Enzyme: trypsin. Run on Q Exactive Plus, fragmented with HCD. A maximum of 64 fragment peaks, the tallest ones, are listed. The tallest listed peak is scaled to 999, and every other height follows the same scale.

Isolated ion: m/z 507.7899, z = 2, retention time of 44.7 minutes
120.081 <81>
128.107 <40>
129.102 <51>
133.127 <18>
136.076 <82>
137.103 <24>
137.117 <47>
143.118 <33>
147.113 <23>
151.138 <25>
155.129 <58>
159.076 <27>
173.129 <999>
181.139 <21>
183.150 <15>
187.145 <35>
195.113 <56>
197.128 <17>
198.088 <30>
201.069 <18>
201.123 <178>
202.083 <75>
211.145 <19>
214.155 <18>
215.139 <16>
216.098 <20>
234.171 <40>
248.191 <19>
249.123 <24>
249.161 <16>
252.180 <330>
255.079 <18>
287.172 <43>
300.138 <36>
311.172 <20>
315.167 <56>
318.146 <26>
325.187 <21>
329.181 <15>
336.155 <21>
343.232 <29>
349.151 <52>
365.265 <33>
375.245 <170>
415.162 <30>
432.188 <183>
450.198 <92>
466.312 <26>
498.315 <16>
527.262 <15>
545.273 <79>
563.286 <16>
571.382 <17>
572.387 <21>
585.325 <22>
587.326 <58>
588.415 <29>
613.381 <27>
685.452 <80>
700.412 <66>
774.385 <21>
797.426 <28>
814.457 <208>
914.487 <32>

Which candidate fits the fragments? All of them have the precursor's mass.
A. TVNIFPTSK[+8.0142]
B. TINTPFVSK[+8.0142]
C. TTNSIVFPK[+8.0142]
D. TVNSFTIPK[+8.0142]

D (TVNSFTIPK[+8.0142]). Totals of matched b and y ions: 6 for A, 3 for B, 3 for C and 9 for D.

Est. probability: 99%
Peaks accounted for:
173.129: a(2)+
252.180: y(2)+
814.457: y(7)+
201.123: b(2)+
450.198: int NSFT
120.081: F immonium
202.083: int NS
700.412: y(6)+
155.129: y(1)+
315.167: b(3)+
349.151: int NSF
137.117: y(1)-H2O+
287.172: a(3)+
234.171: y(2)-H2O+
187.145: int TI-CO
365.265: y(3)+
797.426: y(7)-NH3+
613.381: y(5)+
466.312: y(4)+
318.146: int SFT-H2O
249.123: int FT
336.155: int SFT
211.145: int IP
197.128: int TI-H2O
215.139: int TI
183.150: int IP-CO